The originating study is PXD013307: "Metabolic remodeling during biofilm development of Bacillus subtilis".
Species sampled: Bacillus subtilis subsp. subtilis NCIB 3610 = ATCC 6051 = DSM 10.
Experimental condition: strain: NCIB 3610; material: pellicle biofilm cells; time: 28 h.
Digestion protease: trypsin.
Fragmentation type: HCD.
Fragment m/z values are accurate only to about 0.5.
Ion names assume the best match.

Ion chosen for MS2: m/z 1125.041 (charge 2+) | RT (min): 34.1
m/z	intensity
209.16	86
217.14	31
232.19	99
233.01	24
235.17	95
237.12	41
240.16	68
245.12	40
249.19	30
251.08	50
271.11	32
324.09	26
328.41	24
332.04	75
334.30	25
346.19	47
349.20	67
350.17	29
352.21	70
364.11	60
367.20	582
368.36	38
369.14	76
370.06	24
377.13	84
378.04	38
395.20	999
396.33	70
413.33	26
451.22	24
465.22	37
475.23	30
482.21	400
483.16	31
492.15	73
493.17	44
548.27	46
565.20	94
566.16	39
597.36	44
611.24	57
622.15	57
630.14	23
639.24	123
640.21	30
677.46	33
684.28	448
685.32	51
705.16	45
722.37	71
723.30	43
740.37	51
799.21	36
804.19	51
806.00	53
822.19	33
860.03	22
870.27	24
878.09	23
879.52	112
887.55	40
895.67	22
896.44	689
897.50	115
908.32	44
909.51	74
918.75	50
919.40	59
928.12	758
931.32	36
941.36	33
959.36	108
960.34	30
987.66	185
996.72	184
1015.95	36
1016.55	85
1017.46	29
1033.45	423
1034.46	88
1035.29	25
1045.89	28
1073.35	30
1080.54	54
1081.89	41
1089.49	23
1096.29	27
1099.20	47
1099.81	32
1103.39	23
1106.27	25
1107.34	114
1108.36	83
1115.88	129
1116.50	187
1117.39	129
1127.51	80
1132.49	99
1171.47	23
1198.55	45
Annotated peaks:
  232.19 y(2)
  369.14 y(3)
  482.21 y(4)
  597.36 y(5)
  684.28 y(6)
  896.44 y(8)
  1033.45 y(9)
  1132.49 y(10)
  879.52 y(15) 2+
  928.12 y(16) 2+
  996.72 y(17) 2+
  395.20 b(4)
  492.15 b(5)
  639.24 b(6)
  740.37 b(7)
  887.55 b(8)
  1016.55 b(9)
  465.22 y(4)-NH3
  987.66 y(17)-H2O 2+
  240.16 b(3)-H2O
  377.13 b(4)-H2O
  722.37 b(7)-H2O
  1198.55 b(11)-H2O
  367.20 a(4)
  611.24 a(6)
  1115.88 precursor-H2O 2+
  370.06 y(3) isotope
  396.33 b(4) isotope
  483.16 y(4) isotope
  640.21 b(6) isotope
  685.32 y(6) isotope
  723.30 b(7)-H2O isotope
  897.50 y(8) isotope
  1017.46 b(9) isotope
  1034.46 y(9) isotope
ID: ASVHPFTFETVHPDSDLHGR
Assignment confidence: very high
Monoisotopic mass: 2248.0661 Da; Intensity explained: 68%; Protein match: Uncharacterized isomerase YfhB (yfhB, O31570); Position in protein: 194-213; Precursor neutral mass: 2248.067 Da